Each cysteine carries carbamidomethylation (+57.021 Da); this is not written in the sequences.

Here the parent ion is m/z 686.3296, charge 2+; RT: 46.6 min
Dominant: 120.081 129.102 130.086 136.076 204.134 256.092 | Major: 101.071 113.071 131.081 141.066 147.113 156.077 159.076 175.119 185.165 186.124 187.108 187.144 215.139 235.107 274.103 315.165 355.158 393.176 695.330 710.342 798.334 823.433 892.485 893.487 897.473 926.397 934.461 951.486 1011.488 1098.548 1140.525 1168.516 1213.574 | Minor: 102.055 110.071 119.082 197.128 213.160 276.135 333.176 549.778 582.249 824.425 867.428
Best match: no confident match
Precursor neutral mass: 1370.645 Da

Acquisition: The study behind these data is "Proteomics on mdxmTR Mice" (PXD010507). Sample: Mus musculus. Label-free proteomics of skeletal muscle from mdxmTR mice, a Duchenne muscular dystrophy model lacking dystrophin and the telomerase RNA component. Experimental condition: strain: mdxmTR; material: skeletal muscle. Proteins were digested with trypsin. Run on Q Exactive.